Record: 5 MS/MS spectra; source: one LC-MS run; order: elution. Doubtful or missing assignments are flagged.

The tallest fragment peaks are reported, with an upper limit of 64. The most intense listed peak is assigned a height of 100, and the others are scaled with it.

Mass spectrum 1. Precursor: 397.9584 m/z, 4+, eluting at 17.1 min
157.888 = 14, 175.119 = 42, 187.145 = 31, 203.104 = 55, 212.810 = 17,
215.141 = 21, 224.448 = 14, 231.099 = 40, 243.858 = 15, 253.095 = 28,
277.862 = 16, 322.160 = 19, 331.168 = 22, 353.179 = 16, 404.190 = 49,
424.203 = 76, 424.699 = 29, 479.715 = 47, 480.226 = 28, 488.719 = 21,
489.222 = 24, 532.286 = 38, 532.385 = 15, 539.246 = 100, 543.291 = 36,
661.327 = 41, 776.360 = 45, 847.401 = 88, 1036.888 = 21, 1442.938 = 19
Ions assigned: 175.12 (y1 +R); 404.19 (y3 +ND); 532.29 (y4 +K); 661.33 (y5 +E); 331.17 (y5++); 776.36 (y6 +D); 847.40 (y7 +A); 424.20 (y7++); 488.72 (y8++ +E); 539.25 (y9++ +T); 322.16 (y5-H2O++); 479.72 (y8-H2O++); 187.15 (IT-CO internal); 203.10 (TE-CO internal); 215.14 (IT internal); 231.10 (TE internal); 489.22 (y8++ 13C)
Ranking:
1) LGARITEADEKNDR as its M+1 isotope, 0.99
Mods: none

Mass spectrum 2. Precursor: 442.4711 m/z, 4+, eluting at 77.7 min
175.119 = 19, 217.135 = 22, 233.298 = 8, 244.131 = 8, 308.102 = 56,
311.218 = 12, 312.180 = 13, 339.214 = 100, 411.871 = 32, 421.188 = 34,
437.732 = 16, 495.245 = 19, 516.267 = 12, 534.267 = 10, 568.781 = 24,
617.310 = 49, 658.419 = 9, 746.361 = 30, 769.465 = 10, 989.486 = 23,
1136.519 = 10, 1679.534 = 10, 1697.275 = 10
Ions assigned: 175.12 (y1 +R); 312.18 (y2 +H); 516.27 (y4 +GF); 617.31 (y5 +T); 746.36 (y6 +E); 437.73 (y7++ +K); 989.49 (y8 +D); 495.25 (y8++); 568.78 (y9++ +F); 411.87 (y10+++ +P); 308.10 (b2 +RC[Trioxidation]); 421.19 (b3 +I); 534.27 (b4 +L); 244.13 (DK internal)
Ranking:
1) RC[Trioxidation]ILPFDKETGFHR, 0.85
Mods: trioxidation on C2

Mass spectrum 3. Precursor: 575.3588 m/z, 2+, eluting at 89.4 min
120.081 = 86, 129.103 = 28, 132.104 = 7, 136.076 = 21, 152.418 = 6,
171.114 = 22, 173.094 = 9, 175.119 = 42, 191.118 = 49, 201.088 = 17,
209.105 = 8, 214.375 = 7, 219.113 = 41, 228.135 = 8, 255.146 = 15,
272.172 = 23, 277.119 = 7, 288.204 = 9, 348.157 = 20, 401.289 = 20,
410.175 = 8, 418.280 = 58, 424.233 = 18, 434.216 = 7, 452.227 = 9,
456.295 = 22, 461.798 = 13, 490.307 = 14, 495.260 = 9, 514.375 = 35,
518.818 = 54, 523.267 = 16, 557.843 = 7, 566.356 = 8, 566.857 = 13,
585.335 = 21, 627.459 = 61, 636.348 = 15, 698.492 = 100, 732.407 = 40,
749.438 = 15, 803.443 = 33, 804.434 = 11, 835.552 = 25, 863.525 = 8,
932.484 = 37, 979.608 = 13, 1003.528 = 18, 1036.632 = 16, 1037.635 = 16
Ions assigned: 175.12 (y1 +R); 288.20 (y2 +L); 401.29 (y3 +L); 514.38 (y4 +L); 627.46 (y5 +L); 698.49 (y6 +A); 835.55 (y7 +H); 418.28 (y7++); 461.80 (y8++ +S); 979.61 (y9 +G); 490.31 (y9++); 1036.63 (y10 +G); 518.82 (y10++); 171.11 (b2 +LG); 228.14 (b3 +G); 452.23 (b5 +SH); 523.27 (b6 +A); 636.35 (b7 +L); 749.44 (b8 +L); 434.22 (b5-H2O); 424.23 (a5); 566.36 (prec-H2O++); 209.11 (HA internal); 1037.64 (y10 13C)
Ranking:
1) LGGSHALLLLR, 0.99
Mods: none

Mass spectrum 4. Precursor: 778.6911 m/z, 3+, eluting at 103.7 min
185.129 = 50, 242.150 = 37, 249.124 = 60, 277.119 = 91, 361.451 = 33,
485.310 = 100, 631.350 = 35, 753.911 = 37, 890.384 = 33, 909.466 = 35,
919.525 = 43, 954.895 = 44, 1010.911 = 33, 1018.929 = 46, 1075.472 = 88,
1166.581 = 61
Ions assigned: 631.35 (y6); 909.47 (y8 +MF); 890.38 (y16++); 954.90 (y17++ +E); 1018.93 (y18++ +Q); 1075.47 (y19++ +L); 185.13 (b2 +AI); 242.15 (LQ internal)
Ranking:
1) AILQENGC[Carbamidomethyl]LSDSDMFSQAGLR with a sodium ion in place of a proton (+21.982 Da) (unlocalised), 0.40

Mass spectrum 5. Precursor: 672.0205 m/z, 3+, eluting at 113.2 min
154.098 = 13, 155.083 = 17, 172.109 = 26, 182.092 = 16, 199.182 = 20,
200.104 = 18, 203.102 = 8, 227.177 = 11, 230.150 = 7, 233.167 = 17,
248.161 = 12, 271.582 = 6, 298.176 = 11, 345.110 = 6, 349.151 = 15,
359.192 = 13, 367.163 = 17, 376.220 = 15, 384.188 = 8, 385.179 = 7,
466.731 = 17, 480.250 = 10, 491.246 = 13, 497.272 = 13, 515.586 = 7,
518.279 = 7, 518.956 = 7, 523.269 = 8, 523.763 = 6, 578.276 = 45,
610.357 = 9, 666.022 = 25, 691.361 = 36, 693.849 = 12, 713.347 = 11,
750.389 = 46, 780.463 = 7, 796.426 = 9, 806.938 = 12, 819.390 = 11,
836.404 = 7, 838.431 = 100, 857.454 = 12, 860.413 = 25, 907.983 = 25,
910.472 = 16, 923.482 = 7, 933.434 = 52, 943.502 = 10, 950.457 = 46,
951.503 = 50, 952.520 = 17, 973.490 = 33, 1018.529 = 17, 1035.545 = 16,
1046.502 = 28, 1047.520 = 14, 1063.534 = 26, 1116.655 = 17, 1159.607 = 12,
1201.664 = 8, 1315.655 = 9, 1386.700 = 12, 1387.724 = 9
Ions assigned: 248.16 (y2 +TK); 376.22 (y3 +Q); 491.25 (y4 +D); 578.28 (y5 +S); 691.36 (y6 +L); 838.43 (y7 +F); 951.50 (y8 +I); 1315.66 (y11 +D[Cation:Na]NI); 1386.70 (y12 +A); 693.85 (y12++); 750.39 (y13++ +I); 806.94 (y14++ +I); 857.45 (y15++ +T); 907.98 (y16++ +T); 943.50 (y17++ +A); 200.10 (b2 +QA); 836.40 (b8); 950.46 (b9 +N); 1063.53 (b10 +I); 230.15 (y2-H2O); 359.19 (y3-NH3); 182.09 (b2-H2O); 384.19 (b4-H2O); 385.18 (b4-NH3); 497.27 (b5-H2O); 610.36 (b6-H2O); 819.39 (b8-NH3); 933.43 (b9-NH3); 1046.50 (b10-NH3); 1159.61 (b11-NH3); 172.11 (a2); 1035.55 (a10); 666.02 (prec-H2O+++); 199.18 (II-CO internal); 203.10 (TT internal); 227.18 (II internal)
Ranking:
1) QATTIIADNIIFLSDQTK + a sodium ion in place of a proton (+21.982 Da) (site open), 0.90

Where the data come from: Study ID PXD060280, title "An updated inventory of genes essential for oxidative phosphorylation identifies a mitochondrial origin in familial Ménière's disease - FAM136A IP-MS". The biological material was derived from Homo sapiens. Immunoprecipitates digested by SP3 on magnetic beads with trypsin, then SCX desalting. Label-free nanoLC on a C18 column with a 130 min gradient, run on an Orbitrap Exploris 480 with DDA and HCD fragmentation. Proteins were digested with trypsin. For these measurements the instrument was Orbitrap Exploris 480 and fragmentation was done by HCD.